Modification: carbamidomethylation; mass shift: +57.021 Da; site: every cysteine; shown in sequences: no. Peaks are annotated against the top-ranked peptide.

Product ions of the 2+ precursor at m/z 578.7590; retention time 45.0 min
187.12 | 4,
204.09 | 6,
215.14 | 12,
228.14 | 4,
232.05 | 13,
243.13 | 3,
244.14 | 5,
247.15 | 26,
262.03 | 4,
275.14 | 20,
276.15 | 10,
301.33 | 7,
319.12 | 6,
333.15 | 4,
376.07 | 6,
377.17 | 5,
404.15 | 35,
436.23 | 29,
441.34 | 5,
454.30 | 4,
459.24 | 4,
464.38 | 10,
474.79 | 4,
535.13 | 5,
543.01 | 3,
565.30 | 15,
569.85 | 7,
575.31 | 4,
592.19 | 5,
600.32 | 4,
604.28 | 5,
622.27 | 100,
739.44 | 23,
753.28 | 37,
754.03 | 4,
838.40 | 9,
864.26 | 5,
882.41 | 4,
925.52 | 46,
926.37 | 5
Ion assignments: 262.03: y2+ +DK, 333.15: y3+ +A, 464.38: y4+ +M, 739.44: y6+ +FQ, 838.40: y7+ +V, 925.52: y8+ +S, 232.05: b2+ +AC, 319.12: b3+ +S, 565.30: b5+ +VF, 244.14: y2-H2O+, 575.31: y5-NH3+, 204.09: a2+, 569.85: p-H2O++, 926.37: y8+ iso1
Suggested sequence: ACSVFQMADK, probability 0.99
Modifications: only the fixed ones; Formula: C48H77N13O16S2; Monoisotopic mass: 1155.5053 Da; Precursor mass error: -1.6 ppm; Intensity explained: 31%; Bond coverage: 7 of 9; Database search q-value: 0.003; Protein: Antiviral innate immune response receptor RIG-I (Rigi, Q6Q899); Position in protein: 520-529; Observed mass: 1155.503 Da; Residues the ladder does not order: A1-C2, D9-K10

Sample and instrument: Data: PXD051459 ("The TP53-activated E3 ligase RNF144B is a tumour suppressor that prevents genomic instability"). The biological source of the sample is Mus musculus. Sample conditions: material: oncogene-expressing (E1A, HRas G12V) mouse embryonic fibroblasts; genotype: control shRNA (Renilla); medium: DMEM with 10% FBS. Cleaved with trypsin. The instrument in this experiment was Orbitrap Eclipse; ions were fragmented by HCD. Expect fragment mass errors of up to 0.5 m/z.